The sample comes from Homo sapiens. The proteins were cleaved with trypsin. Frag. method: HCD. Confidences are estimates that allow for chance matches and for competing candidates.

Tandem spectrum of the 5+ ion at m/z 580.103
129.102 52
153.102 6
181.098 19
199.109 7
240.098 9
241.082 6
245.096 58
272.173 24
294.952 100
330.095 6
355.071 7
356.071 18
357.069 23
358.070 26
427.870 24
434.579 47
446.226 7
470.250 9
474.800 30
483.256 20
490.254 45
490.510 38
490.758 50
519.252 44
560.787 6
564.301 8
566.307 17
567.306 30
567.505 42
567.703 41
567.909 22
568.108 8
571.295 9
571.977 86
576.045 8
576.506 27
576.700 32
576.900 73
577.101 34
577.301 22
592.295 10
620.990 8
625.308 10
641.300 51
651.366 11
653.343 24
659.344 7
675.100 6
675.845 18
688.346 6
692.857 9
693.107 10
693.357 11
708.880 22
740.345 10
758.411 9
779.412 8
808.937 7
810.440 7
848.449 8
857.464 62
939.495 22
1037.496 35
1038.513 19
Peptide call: KAGPAKEQEPM(+15.99)PTVDSHEPRLGPRPR (confidence 90%)
PTMs: oxidation on M11; Share of listed intensity explained: 44%; Backbone bonds with an ion: 9 of 25; Protein match: Jupiter microtubule associated homolog 2 (JPT2, Q9H910); Residues: 147-172; Protein's organism: Homo sapiens; Precursor neutral mass: 2895.479 Da; Residues the ladder does not order: K1-E9, S16-E18, P19-R24, P25-R26
Explained peaks:
| m/z | ion |
|---|---|
| 272.173 | y2 |
| 434.579 | y11 3+ |
| 470.250 | b9 2+ |
| 474.800 | y8 2+ |
| 567.306 | precursor-CH4SO 5+ |
| 567.505 | precursor-CH4SO 5+ M+1 |
| 567.703 | precursor-CH4SO 5+ M+2 |
| 571.977 | y15 3+ |
| 576.506 | precursor-H2O 5+ |
| 576.700 | precursor-NH3 5+ |
| 576.900 | precursor-NH3 5+ M+1 |
| 577.101 | precursor-NH3 5+ M+2 |
| 577.301 | precursor-NH3 5+ M+3 |
| 592.295 | b11 2+ |
| 620.990 | y16 3+ |
| 651.366 | y11 2+ |
| 653.343 | y17 3+ |
| 708.880 | y12 2+ |
| 758.411 | y13 2+ |
| 808.937 | y14 2+ |
| 857.464 | y15 2+ |
| 939.495 | b9 |